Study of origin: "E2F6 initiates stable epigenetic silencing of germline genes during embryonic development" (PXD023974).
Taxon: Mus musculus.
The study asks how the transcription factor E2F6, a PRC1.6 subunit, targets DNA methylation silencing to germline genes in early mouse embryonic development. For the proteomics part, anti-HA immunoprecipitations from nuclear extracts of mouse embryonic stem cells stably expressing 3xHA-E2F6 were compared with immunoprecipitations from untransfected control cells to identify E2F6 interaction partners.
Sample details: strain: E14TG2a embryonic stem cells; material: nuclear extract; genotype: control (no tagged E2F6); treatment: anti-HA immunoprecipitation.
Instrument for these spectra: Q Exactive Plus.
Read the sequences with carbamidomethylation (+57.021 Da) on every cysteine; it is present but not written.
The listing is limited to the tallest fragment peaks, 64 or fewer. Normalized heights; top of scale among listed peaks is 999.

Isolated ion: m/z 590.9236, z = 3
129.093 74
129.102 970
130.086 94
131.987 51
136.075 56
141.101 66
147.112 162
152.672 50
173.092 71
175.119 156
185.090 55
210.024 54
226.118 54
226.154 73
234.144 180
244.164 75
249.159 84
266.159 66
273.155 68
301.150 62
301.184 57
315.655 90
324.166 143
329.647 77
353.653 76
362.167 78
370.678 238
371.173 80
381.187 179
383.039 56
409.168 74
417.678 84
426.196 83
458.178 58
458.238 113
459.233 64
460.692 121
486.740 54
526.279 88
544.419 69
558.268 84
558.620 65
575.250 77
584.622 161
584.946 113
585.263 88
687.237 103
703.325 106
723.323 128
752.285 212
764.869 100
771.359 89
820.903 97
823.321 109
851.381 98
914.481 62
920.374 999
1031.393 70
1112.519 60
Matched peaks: 129.102 (y1-18), 130.086 (y1-17), 147.112 (y1), 226.118 (int QP), 234.144 (y2), 266.159 (b2), 353.653 (b6-17^2), 362.167 (b6^2), 381.187 (b3), 417.678 (b7-17^2), 426.196 (b7^2), 460.692 (y8^2), 575.250 (b5-17), 687.237 (int PACQDD), 723.323 (b6), 752.285 (y6), 823.321 (y7), 851.381 (b7), 920.374 (y8), 1031.393 (y9-17)
Peptide: KHDPNMQPACQDDSK (almost certain, 99%)
Error: +1.6 ppm; Explained intensity: 55%; Protein match: Shugoshin 2A (Sgo2a, Q7TSY8); Protein's organism: Mus musculus; Stretches of unproven order: K1-H2, P4-M6, C10-D13